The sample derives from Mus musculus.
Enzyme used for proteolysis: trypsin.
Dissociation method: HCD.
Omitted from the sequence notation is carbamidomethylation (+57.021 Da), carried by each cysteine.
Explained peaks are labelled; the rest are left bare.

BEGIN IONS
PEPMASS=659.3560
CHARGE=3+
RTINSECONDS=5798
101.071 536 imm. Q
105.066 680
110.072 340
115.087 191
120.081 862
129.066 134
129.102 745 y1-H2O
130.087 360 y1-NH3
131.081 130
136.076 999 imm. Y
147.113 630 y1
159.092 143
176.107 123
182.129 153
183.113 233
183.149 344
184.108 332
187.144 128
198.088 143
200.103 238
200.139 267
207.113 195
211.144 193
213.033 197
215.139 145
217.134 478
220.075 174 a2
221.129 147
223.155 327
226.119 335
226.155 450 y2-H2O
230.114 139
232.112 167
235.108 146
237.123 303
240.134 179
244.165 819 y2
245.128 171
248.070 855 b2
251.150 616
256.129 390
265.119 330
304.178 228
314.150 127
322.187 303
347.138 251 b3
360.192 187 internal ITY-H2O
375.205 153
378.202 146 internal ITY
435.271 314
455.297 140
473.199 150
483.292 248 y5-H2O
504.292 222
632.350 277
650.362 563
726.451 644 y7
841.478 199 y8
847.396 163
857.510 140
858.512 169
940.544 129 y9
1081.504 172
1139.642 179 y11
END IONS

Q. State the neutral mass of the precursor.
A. It is 1975.046 Da, since (m/z − 1.00728) × 3 gives that value.

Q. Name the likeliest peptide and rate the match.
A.
1. SCVITYLAQVDPKGSLPK - 99%
Likely co-fragmented peptide: HLALSQPFSFTQQDMPK [z=3] - b2 251.150, b3 322.187, y3 375.205, b4 435.271, b6 650.362, y7 847.396, y9 1081.504